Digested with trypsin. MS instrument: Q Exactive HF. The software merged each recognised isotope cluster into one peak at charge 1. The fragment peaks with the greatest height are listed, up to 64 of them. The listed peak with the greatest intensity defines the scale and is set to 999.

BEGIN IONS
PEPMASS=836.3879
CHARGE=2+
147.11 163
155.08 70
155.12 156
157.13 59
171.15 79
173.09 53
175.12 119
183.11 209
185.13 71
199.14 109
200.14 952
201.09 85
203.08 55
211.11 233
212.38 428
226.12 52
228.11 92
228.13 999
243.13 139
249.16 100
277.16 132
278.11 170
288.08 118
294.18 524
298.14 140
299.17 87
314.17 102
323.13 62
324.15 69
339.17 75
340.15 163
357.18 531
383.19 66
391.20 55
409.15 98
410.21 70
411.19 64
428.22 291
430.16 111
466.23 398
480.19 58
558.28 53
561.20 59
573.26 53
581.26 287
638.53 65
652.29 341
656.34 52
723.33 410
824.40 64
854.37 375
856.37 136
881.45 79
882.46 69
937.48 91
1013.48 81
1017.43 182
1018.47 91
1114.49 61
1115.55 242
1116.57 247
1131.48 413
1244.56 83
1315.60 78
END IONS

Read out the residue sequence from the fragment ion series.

From precursor m/z 836.3879 and charge 2+, the neutral mass comes to 1670.761 Da.

y ions read from the C-terminal end; the starting point is water plus a proton (19.018):
y1 147.11: +128.09 = K
y2 294.18: +147.07 = F
y4 466.23: +172.05 = tentatively D + G, order unknown
y5 581.26: +115.03 = D
y6 652.29: +71.03 = A
y7 723.33: +71.04 = A
y8 854.37: +131.04 = M
y9 1017.43: +163.06 = Y
y10 1131.48: +114.05 = N
y11 1244.56: +113.08 = L/I
y12 1315.60: +71.04 = A
Delta (MH+ - last y): 356.17 = a gap (residues unknown)

b series, N-terminal end first, starting from the mass of a proton (1.007):
b2 228.13: +227.12 = tentatively A + R, or L/I + N, or Q + V, order unknown
b3 357.18: +129.05 = E
b4 428.22: +71.04 = A

These singly charged ions give only part of the sequence: <gap 227.12>EALNYMAAD<gap 172.05>FK. L is written for L/I.

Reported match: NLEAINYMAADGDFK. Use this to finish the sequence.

The gap of 227.12 is NL, calculated 227.127.
The gap of 172.05 is GD, calculated 172.048.
The whole peptide comes to 1670.761 Da, against 1670.761 measured.

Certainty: secure, 99%
Annotation:
  147.11 y1
  294.18 y2
  466.23 y4
  581.26 y5
  652.29 y6
  723.33 y7
  854.37 y8
  1017.43 y9
  1131.48 y10
  1244.56 y11
  1315.60 y12
  228.13 b2
  357.18 b3
  428.22 b4
  277.16 y2-NH3
  391.20 y3-H2O
  211.11 b2-NH3
  339.17 b3-H2O
  340.15 b3-NH3
  410.21 b4-H2O
  411.19 b4-NH3
  200.14 a2
  157.13 internal AI-CO
  173.09 internal EA-CO
  185.13 internal AI
  201.09 internal EA
  203.08 internal MA
  243.13 internal LE
  278.11 internal NY
  288.08 internal DGD
  299.17 internal AIN
  314.17 internal LEA
  409.15 internal NYM
  480.19 internal NYMA